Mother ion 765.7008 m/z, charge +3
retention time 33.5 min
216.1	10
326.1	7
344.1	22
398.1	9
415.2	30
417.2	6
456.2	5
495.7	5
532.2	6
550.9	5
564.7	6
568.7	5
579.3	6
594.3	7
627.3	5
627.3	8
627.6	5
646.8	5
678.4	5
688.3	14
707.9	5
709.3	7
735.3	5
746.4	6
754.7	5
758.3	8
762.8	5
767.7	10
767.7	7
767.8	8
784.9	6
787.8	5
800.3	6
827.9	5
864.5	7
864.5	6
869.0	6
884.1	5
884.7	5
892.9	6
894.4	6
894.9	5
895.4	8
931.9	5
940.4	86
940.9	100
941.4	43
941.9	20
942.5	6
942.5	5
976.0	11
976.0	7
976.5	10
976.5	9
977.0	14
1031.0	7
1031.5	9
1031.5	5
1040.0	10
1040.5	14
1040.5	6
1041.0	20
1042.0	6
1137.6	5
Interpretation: SQQAPGSAVSLMYSQ[+0.9840]AGVHYGR (60%); alternatively SQQAPGSAVSLMYSQAGVHYGR as its M+1 isotope (25%)
The 1 Da shift has two readings: isotope or deamidation.
Observed mass: 2294.081 Da
Annotated peaks under the best match:
216.1,b2
326.1,b3-H2O
344.1,b3
398.1,b4-NH3
415.2,b4
532.2,y4
579.3,b12²⁺
688.3,y6
709.3,b8-H2O
735.3,y13²⁺
784.9,y14²⁺
895.4,b10-H2O
940.9,y18²⁺
976.5,y19²⁺
1031.5,y20-H2O²⁺
1041.0,y20²⁺

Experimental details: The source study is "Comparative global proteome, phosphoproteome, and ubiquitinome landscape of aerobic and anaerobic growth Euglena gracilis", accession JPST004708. Material from Euglena gracilis was analysed. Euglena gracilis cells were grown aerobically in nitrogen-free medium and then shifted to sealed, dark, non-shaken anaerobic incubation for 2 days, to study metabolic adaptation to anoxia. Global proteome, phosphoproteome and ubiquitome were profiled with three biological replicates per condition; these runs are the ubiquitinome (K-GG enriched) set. Sample details: strain: NIES-48; material: cells; treatment: anaerobic (sealed, dark, no shaking, 2 days); medium: nitrogen-free modified Cramer-Myers medium pH 3.5; extract: K-epsilon-GG ubiquitin remnant peptide enrichment; method: timsTOF HT, 60 min gradient, DDA. Proteolysis was carried out with trypsin. Fragment tolerance: 0.5 m/z.